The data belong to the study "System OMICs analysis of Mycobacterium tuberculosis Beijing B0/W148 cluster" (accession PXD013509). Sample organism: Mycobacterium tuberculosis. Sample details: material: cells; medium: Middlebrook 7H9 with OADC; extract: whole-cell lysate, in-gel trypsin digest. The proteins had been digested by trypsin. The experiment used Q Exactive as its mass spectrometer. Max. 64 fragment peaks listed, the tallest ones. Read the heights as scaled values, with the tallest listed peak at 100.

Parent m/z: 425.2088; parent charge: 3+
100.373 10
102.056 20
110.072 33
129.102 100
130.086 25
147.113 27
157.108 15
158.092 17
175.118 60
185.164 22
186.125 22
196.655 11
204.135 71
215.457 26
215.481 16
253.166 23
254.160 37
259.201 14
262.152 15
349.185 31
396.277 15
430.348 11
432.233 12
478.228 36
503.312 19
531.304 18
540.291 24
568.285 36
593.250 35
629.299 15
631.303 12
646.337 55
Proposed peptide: RPQGELDESSR
ID confidence: 99%
Molecular formula: C50H84N18O21; Calculated mass: 1272.6058 Da; Mass error: -1.0 ppm; Share of listed intensity explained: 37%; Cleavages seen: 7 of 10; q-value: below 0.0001; Observed mass: 1272.605 Da
Matched peaks:
100.373 10 none
102.056 20 immonium E
110.072 33 none
129.102 100 none
130.086 25 none
147.113 27 none
157.108 15 y1-H2O
158.092 17 y1-NH3
175.118 60 y1
185.164 22 none
186.125 22 none
196.655 11 none
204.135 71 none
215.457 26 none
215.481 16 none
253.166 23 none
254.160 37 b2
259.201 14 none
262.152 15 y2
349.185 31 y3
396.277 15 none
430.348 11 none
432.233 12 none
478.228 36 y4
503.312 19 none
531.304 18 none
540.291 24 a5
568.285 36 b5
593.250 35 y5
629.299 15 none
631.303 12 none
646.337 55 none